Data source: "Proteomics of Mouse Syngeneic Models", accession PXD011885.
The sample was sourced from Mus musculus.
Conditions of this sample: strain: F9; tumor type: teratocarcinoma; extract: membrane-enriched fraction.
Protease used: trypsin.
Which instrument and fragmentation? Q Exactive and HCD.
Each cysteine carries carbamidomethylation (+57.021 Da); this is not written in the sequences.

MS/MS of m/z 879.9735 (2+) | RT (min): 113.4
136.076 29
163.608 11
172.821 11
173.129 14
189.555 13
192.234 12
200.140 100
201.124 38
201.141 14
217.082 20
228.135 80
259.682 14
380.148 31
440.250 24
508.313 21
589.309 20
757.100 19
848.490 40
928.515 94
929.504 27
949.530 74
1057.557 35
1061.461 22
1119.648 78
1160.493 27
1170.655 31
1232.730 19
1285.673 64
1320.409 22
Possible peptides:
  SEYFLGLTPSGVVVYK (very likely)
Mods: none
Formula: C84H127N17O24
Monoisotopic mass: 1757.9240 Da
Explained intensity: 33%
Cleavages seen: 7 of 15
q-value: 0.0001
From protein: Band 4.1-like protein 4A (Epb41l4a, P52963)
Protein positions: 219-234
Organism: Mus musculus
Precursor neutral mass: 1757.932 Da
Peak assignments:
136.076 29 Imm-Y
163.608 11 ?
172.821 11 ?
173.129 14 ?
189.555 13 ?
192.234 12 ?
200.140 100 ?
201.124 38 ?
201.141 14 ?
217.082 20 b2
228.135 80 ?
259.682 14 ?
380.148 31 b3
440.250 24 int PSGVV
508.313 21 y4
589.309 20 ?
757.100 19 ?
848.490 40 y8
928.515 94 ?
929.504 27 ?
949.530 74 y9
1057.557 35 ?
1061.461 22 ?
1119.648 78 y11
1160.493 27 ?
1170.655 31 ?
1232.730 19 y12
1285.673 64 ?
1320.409 22 ?